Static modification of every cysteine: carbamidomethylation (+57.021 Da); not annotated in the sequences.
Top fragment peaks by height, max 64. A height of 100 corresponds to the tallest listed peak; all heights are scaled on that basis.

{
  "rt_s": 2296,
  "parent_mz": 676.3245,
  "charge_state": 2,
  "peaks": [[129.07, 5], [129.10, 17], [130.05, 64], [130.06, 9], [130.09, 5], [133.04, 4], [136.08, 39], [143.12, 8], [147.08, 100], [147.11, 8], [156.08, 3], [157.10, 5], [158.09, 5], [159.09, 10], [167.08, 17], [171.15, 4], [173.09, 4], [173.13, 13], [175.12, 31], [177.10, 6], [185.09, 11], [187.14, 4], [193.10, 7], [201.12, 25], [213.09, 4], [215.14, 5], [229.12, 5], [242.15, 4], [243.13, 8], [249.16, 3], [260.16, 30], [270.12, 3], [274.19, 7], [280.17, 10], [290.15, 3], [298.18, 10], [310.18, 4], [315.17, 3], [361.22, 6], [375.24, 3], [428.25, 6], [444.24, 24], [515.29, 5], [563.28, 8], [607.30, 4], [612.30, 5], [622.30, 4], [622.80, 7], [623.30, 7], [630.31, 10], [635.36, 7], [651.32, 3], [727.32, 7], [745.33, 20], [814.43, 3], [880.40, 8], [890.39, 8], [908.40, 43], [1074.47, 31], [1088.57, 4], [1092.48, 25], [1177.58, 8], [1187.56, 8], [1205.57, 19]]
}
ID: KGELSDDYPSLQ (confidence 99%)
Cleavages seen: 8 of 11 | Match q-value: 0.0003 | Source protein: Beta-crystallin A4 (CRYBA4, P53673) | Protein positions: 119-130 | Species: Homo sapiens | Neutral mass: 1350.634 Da | Peptide ends: one end was not made by the enzyme | Stretches of unproven order: K1-E3, P9-S10
Annotated peaks: 129.07 -> y1-H2O, 130.05 -> y1-NH3, 136.08 -> Y immonium, 147.08 -> y1, 157.10 -> int PS-CO, 167.08 -> int PS-H2O, 173.13 -> int LS-CO, 185.09 -> int PS, 201.12 -> int LS, 242.15 -> y2-H2O, 243.13 -> y2-NH3, 260.16 -> y2, 280.17 -> int PSL-H2O, 298.18 -> int PSL, 315.17 -> b3, 428.25 -> b4, 444.24 -> y4, 515.29 -> b5, 607.30 -> y5, 612.30 -> b6-H2O, 630.31 -> b6, 727.32 -> b7-H2O, 745.33 -> b7, 880.40 -> a8, 890.39 -> b8-H2O, 908.40 -> b8, 1074.47 -> b10-H2O, 1092.48 -> b10, 1177.58 -> a11, 1187.56 -> b11-H2O, 1205.57 -> b11

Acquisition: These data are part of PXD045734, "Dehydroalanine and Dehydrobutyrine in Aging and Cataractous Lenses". The sample was prepared from Homo sapiens. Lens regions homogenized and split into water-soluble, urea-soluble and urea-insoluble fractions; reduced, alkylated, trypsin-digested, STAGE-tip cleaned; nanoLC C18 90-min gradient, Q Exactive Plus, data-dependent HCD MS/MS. Experimental condition: material: lens fiber cells; extract: urea-insoluble fraction; lens region: inner nucleus. Proteins were proteolysed with trypsin. Fragmentation by HCD.